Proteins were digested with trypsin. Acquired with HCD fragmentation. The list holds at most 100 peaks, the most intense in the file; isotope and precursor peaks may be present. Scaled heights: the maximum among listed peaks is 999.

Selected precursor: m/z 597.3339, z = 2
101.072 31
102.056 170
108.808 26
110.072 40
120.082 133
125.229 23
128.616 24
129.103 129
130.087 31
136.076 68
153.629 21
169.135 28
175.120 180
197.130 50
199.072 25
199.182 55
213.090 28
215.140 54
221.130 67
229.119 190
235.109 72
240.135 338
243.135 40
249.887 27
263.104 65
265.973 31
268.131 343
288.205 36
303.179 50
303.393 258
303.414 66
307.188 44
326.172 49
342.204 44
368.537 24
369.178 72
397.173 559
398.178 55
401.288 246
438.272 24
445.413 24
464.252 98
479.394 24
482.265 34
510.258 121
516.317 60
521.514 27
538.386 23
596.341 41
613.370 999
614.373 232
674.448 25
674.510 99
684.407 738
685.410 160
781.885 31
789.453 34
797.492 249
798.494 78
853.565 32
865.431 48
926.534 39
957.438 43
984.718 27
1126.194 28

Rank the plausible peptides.
[Gln->pyro-Glu]-QGVELAPDLLR (confidence 0.99)

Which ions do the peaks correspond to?
m/z 101.072: immonium Q
m/z 102.056: immonium E
m/z 175.120: y1
m/z 213.090: internal PD
m/z 215.140: internal EL-CO
m/z 229.119: internal VE
m/z 240.135: a3
m/z 243.135: internal EL
m/z 268.131: b3
m/z 288.205: y2
m/z 307.188: y5++
m/z 326.172: internal PDL
m/z 342.204: internal VEL
m/z 369.178: a4
m/z 397.173: b4
m/z 398.178: b4 13C
m/z 401.288: y3
m/z 482.265: a5
m/z 510.258: b5
m/z 516.317: y4
m/z 613.370: y5
m/z 614.373: y5 13C
m/z 684.407: y6
m/z 685.410: y6 13C
m/z 797.492: y7
m/z 798.494: y7 13C
m/z 926.534: y8

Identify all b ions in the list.
b3, b4 and b5.

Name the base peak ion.
At m/z 613.370: y5, corresponding to the last 5 residues (PDLLR), charge 1+.

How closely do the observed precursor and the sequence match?
The theoretical value, m/z 597.3299, yields a relative error of +6.7 ppm.